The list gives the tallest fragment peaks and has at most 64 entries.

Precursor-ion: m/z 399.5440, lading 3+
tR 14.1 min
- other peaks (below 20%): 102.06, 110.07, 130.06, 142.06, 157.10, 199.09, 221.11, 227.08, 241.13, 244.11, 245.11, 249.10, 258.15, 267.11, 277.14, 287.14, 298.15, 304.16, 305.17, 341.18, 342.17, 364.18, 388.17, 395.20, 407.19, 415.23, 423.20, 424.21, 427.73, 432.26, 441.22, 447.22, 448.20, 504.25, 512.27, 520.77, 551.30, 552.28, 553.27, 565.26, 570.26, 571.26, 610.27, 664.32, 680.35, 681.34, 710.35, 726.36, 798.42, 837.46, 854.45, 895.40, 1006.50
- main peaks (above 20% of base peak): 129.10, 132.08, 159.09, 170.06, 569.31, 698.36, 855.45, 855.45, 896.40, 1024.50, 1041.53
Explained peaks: imm E at 102.06, imm H at 110.07, a2 at 129.10, b2 at 157.10, imm W at 159.09, y2-H2O at 258.15, y3-NH3 at 415.23, y7 2+ at 427.73, y3 at 432.26, y8 2+ at 520.77, y4-H2O at 551.30, y4-NH3 at 552.28, y4 at 569.31, y5-H2O at 680.35, y5-NH3 at 681.34, y5 at 698.36, y7 at 854.45
Call: GVWGVEHREK
Estimated confidence: confident, 99%
Other contenders: n/a
PTMs: none | Precursor mass error: +0.3 ppm | Share of listed intensity explained: 40% | Backbone bonds with an ion: 5 of 9 | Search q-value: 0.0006 | Observed mass: 1195.610 Da

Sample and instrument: Sample source (organism): Oryctolagus cuniculus. Sample details: strain: paternal line R; material: seminal plasma; extract: 1D SDS-PAGE gel slices, in-gel trypsin digest. Digestion: trypsin. Acquisition was done on TripleTOF 5600.